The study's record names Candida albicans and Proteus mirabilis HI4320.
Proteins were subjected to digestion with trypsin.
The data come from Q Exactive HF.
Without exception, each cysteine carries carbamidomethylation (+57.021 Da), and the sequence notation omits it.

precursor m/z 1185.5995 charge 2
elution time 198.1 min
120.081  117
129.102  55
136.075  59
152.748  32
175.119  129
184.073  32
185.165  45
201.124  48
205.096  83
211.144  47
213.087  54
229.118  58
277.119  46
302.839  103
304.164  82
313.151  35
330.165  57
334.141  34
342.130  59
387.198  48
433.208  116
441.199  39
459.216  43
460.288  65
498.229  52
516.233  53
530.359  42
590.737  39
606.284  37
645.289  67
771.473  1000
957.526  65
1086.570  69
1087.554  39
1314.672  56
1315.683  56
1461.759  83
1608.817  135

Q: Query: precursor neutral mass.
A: 2369.184 Da, where the mass equals 2 times (m/z − 1.00728).

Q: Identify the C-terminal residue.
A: Arginine, symbol R.

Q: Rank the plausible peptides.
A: FGVETEVFFEVEADPTLSVVR (0.99)

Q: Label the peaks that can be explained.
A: 771.473 = y7+ | 1608.817 = y14+ | 175.119 = y1+ | 120.081 = Imm-F | 433.208 = b4+ | 205.096 = b2+ | 1461.759 = y13+ | 304.164 = b3+ | 1086.570 = y10+ | 645.289 = b6-H2O+ | 957.526 = y9+ | 460.288 = y4+ | 229.118 = int. VE | 330.165 = int. VET | 1315.683 = y12+ M+1 | 1314.672 = y12+ | 213.087 = int. DP | 201.124 = int. LS | 277.119 = int. FE